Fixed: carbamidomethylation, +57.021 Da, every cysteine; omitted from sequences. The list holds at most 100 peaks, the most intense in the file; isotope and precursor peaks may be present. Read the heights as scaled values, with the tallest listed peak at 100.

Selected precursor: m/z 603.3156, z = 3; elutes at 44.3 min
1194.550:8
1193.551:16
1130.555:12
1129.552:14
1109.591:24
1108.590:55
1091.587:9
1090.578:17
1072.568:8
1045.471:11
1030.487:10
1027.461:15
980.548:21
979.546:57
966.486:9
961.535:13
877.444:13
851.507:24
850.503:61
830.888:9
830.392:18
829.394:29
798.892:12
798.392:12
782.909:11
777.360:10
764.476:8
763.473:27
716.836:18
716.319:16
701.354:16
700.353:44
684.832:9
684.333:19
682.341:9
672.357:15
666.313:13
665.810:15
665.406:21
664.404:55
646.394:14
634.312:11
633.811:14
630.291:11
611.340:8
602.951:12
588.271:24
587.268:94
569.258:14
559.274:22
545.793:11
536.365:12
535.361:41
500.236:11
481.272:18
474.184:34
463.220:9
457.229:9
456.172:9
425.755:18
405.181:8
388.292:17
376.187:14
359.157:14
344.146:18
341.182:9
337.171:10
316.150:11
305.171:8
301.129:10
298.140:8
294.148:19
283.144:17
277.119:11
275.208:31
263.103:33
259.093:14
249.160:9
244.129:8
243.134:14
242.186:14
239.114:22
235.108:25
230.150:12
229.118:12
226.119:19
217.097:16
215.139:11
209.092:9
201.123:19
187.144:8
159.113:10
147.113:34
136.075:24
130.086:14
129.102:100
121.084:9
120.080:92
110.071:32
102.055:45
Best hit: DKDDIIEESVEFLKK
Reliability: secure, 99%
Modifications: none | Elemental formula: C80H130N18O29 | Error: -0.1 ppm | Explained intensity: 71% | Bonds covered: 13 of 14 | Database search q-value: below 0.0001
Explained peaks:
102.055	imm E
120.080	imm F
121.084	imm F isotope
129.102	y1-H2O
130.086	y1-NH3
147.113	y1
201.123	int. DI-CO
215.139	int. IE-CO
226.119	b2-H2O
229.118	int. DI
242.186	int. LK
243.134	int. IE
244.129	b2
259.093	int. EE
275.208	y2
277.119	int. EF
298.140	int. ESV-H2O
316.150	int. ESV
344.146	int. DDI
359.157	b3
388.292	y3
425.755	y7++
456.172	b4-H2O
457.229	int. DDII
463.220	int. SVEF
474.184	b4
481.272	y8-H2O++
535.361	y4
536.365	y4 isotope
545.793	y9-H2O++
559.274	a5
569.258	b5-H2O
587.268	b5
588.271	b5 isotope
611.340	y10++
646.394	y5-H2O
664.404	y5
665.406	y5 isotope
672.357	a6
682.341	b6-H2O
700.353	b6
701.354	b6 isotope
763.473	y6
764.476	y6 isotope
782.909	y13++
829.394	b7
830.392	b7 isotope
850.503	y7
851.507	y7 isotope
961.535	y8-H2O
979.546	y8
980.548	y8 isotope
1027.461	b9-H2O
1045.471	b9
1090.578	y9-H2O
1091.587	y9-H2O isotope
1108.590	y9
1109.591	y9 isotope
Apparently also in the isolation window: FDITHYIEDHIEM[Oxidation]K, 3+, precursor 602.95. Ions: b2 263.103, y2 294.148, b3 376.187, b6 777.360, y8 1030.487, y9 1193.551

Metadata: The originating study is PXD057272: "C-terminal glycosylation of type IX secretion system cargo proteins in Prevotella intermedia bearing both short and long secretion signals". Organism(s): Prevotella intermedia ATCC 25611 = DSM 20706. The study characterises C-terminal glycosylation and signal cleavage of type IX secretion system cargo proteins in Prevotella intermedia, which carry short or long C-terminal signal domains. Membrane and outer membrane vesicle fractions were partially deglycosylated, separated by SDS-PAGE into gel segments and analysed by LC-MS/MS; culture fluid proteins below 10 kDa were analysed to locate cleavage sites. Proteins were subjected to digestion with trypsin. The measurements were made on Orbitrap Fusion Lumos.